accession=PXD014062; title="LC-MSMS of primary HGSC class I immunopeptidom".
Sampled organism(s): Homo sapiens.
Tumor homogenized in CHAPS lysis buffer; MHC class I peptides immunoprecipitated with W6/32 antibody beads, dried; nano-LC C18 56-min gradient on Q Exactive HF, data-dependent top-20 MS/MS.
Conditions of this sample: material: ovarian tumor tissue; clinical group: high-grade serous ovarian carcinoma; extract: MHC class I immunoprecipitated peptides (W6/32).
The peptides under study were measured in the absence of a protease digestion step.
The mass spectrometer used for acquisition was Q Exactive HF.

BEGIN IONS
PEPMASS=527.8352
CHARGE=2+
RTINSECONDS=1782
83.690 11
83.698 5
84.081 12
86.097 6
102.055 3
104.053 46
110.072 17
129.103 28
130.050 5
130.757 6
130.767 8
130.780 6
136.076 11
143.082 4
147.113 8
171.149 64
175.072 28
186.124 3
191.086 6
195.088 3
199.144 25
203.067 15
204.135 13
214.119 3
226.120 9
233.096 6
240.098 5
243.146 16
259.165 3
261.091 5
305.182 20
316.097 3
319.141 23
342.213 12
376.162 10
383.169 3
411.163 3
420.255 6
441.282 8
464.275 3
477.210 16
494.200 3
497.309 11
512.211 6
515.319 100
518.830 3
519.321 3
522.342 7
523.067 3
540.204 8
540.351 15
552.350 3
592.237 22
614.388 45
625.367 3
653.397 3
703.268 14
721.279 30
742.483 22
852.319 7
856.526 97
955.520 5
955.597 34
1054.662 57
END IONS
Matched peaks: 515.319 y5+, 856.526 y8+, 171.149 a2+, 1054.662 precursor+, 614.388 y6+, 955.597 y9+, 129.103 y1-H2O+, 199.144 b2+, 742.483 y7+, 305.182 y3+, 243.146 internal-NK, 540.351 b5+, 204.135 y2+, 84.081 imm. K-NH3, 342.213 internal-VNK, 497.309 y5-H2O+, 147.113 y1+, 441.282 b4+, 522.342 b5-H2O+, 420.255 y8-NH3++, 86.097 imm. L/I, 519.321 precursor-NH3++, 214.119 internal-VN, 186.124 y2-H2O+, 518.830 precursor-H2O++
Putative IDs:
1) VVNKVPLTGK (confidence 0.99)
Modified residues: none | Chemical formula: C48H87N13O13 | Theoretical neutral mass: 1053.6546 Da | Mass error: +1.2 ppm | Share of listed intensity explained: 62% | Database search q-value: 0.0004 | Protein: Transmembrane protein 263 (TMEM263, Q8WUH6) | Neutral mass: 1053.656 Da | Residues whose order the peaks leave open: P6-L7
Likely also present: DSMEDTGHY (2+, m/z 527.69): 203.067 b2+, 319.141 y2+, 376.162 y3+, 477.210 y4+, 592.237 y5+, 721.279 y6+, 852.319 y7+